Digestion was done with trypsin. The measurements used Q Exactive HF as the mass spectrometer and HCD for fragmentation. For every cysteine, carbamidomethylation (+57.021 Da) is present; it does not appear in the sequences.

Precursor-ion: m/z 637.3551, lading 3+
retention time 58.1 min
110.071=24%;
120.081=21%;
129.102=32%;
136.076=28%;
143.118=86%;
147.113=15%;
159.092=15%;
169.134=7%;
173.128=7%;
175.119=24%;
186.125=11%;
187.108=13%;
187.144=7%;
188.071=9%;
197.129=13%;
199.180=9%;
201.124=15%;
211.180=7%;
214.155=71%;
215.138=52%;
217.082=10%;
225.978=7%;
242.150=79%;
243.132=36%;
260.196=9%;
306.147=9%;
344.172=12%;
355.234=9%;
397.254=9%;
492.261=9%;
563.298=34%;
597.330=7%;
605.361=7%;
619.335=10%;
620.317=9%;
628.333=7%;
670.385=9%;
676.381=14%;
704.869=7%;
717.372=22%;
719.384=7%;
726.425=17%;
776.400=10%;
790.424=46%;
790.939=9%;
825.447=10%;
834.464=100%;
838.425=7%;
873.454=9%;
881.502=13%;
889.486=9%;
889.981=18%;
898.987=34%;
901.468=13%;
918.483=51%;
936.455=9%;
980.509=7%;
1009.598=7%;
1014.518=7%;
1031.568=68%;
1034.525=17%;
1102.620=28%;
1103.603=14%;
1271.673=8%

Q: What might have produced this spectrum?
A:
1. LESEIESLKEELIHLK (99%)

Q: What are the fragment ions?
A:
110.071,immonium H
129.102,y(1)-H2O+
147.113,y(1)+
215.138,a(2)+
243.132,b(2)+
260.196,y(2)+
397.254,y(3)+
605.361,y(10)++
726.425,y(12)++
790.939,y(13)++
825.447,y(14)-H2O++
834.464,y(14)++
873.454,b(15)-H2O++
881.502,y(7)+
889.981,y(15)-H2O++
898.987,y(15)++
1009.598,y(8)+

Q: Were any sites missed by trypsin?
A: 1 skipped, after K9.

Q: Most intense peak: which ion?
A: m/z 834.464 is identified as y(14)++, representing the last 14 residues (SEIESLKEELIHLK), charge 2+.

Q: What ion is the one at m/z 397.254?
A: At m/z 397.254 the ion is y(3)+, which denotes the last 3 residues (HLK), charge 1+.